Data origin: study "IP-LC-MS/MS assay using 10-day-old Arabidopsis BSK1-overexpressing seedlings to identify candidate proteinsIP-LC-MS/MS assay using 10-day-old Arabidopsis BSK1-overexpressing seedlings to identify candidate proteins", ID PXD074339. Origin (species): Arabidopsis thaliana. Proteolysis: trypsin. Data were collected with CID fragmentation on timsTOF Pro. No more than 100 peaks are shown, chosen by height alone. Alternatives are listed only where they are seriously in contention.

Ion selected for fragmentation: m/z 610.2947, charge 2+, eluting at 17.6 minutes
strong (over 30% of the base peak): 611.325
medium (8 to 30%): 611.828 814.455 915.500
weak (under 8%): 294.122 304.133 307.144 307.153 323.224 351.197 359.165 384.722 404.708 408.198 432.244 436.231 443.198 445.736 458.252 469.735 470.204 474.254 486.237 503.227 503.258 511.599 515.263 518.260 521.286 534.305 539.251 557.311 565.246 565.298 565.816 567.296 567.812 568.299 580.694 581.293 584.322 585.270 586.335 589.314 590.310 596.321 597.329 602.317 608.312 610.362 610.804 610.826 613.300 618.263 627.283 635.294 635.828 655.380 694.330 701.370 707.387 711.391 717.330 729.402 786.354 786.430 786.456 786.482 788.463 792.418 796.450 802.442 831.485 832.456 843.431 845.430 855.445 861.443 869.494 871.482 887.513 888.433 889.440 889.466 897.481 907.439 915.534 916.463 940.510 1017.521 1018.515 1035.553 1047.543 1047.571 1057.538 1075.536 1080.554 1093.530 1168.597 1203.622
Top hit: GSVDRDSRGDR (fairly high)
PTMs: none
Monoisotopic mass: 1218.5701 Da
Precursor mass error: +3.9 ppm
Share of listed intensity explained: 4%
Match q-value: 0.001
Observed mass: 1218.575 Da
Assignments:
359.165	b7^2
515.263	b5
590.310	y5
717.330	b7
843.431	y7-H2O
861.443	y7
1057.538	y9-H2O
1075.536	y9